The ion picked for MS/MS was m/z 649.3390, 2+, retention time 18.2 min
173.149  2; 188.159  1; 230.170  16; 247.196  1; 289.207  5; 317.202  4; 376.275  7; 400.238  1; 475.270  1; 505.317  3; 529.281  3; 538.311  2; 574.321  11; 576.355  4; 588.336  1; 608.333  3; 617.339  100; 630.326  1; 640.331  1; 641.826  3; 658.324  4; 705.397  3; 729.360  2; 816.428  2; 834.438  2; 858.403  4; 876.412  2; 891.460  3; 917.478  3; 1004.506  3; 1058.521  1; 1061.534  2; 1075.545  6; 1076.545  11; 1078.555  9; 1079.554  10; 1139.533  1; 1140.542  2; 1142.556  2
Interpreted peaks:
376.275: y1 +K[TMT6plex]
505.317: y2 +E
576.355: y3 +A
705.397: y4 +E
834.438: y5 +E
317.202: b1 +[TMT6plex]-S
816.428: y5-H2O
917.478: y6-CH4SO
400.238: b2-CH4SO
529.281: b3-CH4SO
658.324: b4-CH4SO
729.360: b5-CH4SO
858.403: b6-CH4SO
289.207: a1
617.339: precursor-CH4SO++
640.331: precursor-H2O++
230.170: cleaved tag
Ranking:
1. [TMT6plex]-SM[Oxidation]EEAEK[TMT6plex]	0.90
Elemental formula: C48[13C]8H94N10[15N]2O20S
Calculated monoisotopic mass: 1296.6637 Da
Intensity explained: 67%
Neutral mass: 1296.663 Da
Residues the ladder does not order: none

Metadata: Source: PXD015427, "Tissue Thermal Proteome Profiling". Biological source: Rattus norvegicus. Enzyme used for proteolysis: trypsin. Fragmentation: HCD; instrument: Q Exactive.